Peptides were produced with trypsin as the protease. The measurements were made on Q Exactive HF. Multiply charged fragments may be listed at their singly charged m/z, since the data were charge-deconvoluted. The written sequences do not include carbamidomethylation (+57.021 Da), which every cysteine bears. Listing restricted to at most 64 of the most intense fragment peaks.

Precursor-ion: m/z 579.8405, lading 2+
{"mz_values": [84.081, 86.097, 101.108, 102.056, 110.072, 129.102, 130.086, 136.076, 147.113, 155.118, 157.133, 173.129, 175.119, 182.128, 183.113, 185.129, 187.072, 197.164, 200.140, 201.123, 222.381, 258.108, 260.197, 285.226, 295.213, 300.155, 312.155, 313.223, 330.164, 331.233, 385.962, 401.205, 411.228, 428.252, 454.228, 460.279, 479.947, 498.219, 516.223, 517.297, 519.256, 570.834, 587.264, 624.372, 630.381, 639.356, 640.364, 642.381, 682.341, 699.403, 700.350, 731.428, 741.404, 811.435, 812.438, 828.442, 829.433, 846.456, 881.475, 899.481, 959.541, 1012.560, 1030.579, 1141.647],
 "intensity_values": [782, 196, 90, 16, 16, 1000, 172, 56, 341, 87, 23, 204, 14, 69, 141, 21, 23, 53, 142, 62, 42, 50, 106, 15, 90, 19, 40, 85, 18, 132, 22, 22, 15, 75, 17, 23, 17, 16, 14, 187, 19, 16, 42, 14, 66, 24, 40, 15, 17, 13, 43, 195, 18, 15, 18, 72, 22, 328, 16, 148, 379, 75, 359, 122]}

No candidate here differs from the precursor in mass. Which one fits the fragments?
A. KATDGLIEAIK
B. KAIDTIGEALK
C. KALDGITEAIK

Candidate B: KAIDTIGEALK.

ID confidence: 0.99
Fragment annotation:
ion	m/z
Imm-K-NH3	84.081
Imm-L/I	86.097
a1	101.108
Imm-E	102.056
y1-H2O	129.102
y1-NH3	130.086
y1	147.113
int. AI-CO	157.133
b2-H2O	182.128
b2-NH3	183.113
int. AI	185.129
int. GE	187.072
b2	200.140
int. GEA	258.108
y2	260.197
a3	285.226
b3-H2O	295.213
int. AID	300.155
int. IDT-H2O	312.155
b3	313.223
int. IDT	330.164
y3	331.233
int. AIDT	401.205
b4	428.252
y4	460.279
y5	517.297
precursor-H2O²⁺	570.834
b6-H2O	624.372
y6	630.381
b6	642.381
b7	699.403
y7	731.428
b8	828.442
y8-NH3	829.433
y8	846.456
b9-H2O	881.475
b9	899.481
y9	959.541
b10	1012.560
y10	1030.579